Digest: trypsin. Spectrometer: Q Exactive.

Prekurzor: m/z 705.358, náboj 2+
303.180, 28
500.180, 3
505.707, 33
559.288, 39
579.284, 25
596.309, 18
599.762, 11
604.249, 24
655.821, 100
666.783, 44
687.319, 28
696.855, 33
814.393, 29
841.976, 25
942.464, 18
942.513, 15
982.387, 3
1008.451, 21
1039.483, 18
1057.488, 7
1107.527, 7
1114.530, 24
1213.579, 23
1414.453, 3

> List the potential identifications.
1. VPVGDQPGDIEQR | 99%

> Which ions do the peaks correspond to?
303.180 [y2+], 579.284 [b6-NH3+], 596.309 [b6+], 655.821 [y12++], 696.855 [precursor-NH3++], 814.393 [y7+], 942.464 [y8+], 1039.483 [y9-H2O+], 1057.488 [y9+], 1107.527 [b11+], 1114.530 [y10+], 1213.579 [y11+]

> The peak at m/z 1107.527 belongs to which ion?
m/z 1107.527 corresponds to b11+, i.e. the first 11 residues (VPVGDQPGDIE), charge 1+.

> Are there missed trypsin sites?
Missed sites: 0.

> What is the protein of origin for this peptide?
Dynamin-related GTPase (CHLRE_17g724150v5, A0A2K3CQI1), residues 156 to 168.

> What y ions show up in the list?
y2, y7, y8, y9, y10, y11 and y12.